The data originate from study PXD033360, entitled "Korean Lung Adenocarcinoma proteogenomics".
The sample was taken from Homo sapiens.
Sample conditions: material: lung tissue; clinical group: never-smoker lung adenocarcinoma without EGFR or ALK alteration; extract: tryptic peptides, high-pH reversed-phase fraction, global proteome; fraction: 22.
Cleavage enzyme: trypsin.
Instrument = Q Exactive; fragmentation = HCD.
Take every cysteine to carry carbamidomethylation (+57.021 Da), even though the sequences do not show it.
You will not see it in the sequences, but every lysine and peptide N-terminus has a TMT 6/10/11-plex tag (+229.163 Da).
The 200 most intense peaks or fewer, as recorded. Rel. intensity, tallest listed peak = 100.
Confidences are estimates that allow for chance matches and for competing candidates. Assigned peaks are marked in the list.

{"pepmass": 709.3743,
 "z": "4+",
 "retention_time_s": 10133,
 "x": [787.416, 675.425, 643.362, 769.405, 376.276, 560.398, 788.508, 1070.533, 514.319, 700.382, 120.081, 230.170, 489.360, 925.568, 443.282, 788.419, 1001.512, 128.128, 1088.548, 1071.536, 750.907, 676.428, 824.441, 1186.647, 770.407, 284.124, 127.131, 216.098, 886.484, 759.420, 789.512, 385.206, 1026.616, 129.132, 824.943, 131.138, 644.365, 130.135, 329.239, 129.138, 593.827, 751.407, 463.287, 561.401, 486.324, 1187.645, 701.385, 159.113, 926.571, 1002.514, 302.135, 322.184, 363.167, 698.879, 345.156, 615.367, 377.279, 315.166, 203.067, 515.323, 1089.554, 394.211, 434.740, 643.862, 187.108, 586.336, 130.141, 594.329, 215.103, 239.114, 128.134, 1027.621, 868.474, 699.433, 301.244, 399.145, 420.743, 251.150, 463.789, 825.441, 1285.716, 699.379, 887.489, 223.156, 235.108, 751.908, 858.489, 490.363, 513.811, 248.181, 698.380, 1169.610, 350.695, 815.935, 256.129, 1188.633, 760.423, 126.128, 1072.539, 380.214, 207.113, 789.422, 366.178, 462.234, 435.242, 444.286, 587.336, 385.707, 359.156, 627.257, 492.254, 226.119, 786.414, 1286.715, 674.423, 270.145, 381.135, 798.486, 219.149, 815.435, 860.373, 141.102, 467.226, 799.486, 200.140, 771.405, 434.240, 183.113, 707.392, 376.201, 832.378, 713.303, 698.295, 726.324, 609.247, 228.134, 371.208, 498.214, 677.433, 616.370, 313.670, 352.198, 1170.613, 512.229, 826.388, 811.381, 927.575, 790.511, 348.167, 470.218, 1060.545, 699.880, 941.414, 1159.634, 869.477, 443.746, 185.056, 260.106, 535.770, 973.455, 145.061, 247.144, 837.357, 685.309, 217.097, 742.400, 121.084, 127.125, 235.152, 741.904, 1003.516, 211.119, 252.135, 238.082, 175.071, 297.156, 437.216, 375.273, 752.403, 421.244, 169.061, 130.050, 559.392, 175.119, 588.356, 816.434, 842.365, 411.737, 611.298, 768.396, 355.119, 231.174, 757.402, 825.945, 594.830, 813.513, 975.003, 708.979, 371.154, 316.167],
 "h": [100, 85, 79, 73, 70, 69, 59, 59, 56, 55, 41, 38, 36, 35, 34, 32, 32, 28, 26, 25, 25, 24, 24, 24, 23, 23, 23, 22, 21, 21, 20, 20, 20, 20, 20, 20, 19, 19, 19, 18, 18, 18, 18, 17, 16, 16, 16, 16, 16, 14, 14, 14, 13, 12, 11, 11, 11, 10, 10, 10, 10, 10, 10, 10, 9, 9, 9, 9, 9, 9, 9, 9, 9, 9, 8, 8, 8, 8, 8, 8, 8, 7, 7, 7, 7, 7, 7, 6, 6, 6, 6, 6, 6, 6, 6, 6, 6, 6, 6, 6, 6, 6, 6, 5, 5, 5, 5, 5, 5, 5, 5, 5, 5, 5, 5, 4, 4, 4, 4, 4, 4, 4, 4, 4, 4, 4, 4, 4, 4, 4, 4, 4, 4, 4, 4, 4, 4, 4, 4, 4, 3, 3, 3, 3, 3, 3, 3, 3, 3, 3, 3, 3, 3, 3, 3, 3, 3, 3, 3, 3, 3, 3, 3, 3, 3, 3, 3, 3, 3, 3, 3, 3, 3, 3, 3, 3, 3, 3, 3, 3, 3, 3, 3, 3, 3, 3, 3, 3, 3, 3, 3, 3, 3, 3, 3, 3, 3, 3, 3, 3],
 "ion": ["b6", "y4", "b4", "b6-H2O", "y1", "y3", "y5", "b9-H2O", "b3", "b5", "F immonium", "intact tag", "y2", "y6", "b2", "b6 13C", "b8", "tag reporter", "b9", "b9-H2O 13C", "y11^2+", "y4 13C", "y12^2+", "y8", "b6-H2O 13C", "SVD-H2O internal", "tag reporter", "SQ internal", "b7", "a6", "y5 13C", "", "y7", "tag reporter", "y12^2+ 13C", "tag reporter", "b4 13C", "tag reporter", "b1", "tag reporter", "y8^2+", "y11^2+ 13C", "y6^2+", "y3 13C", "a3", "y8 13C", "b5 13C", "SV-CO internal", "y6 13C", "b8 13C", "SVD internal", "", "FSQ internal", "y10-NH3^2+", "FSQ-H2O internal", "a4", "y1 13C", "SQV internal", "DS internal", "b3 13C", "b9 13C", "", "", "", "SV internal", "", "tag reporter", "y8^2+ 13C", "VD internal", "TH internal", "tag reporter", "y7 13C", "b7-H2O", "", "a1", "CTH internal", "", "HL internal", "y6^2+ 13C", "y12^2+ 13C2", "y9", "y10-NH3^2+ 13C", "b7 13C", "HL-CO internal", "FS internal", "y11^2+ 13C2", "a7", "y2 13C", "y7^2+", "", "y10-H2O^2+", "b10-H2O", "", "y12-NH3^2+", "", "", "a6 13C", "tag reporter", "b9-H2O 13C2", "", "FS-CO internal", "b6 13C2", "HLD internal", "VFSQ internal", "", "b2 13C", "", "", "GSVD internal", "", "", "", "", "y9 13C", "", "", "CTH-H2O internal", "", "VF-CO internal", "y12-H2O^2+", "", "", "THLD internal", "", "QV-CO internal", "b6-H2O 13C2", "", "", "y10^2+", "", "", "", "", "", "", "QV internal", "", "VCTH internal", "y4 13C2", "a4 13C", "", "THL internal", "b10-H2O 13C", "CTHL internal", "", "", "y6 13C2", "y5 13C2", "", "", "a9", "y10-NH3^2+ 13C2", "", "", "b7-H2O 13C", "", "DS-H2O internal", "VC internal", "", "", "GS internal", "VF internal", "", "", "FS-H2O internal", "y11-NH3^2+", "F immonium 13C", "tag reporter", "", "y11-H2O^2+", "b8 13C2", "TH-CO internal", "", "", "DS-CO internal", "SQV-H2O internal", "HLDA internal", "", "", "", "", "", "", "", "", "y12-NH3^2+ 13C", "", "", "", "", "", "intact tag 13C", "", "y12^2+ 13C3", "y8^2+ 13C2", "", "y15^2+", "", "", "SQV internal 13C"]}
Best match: VNAEGSVDSVFSQVCTHLDALK (0.99)
Taxon: Homo sapiens; Precursor neutral mass: 2833.468 Da; Order taken from the database: none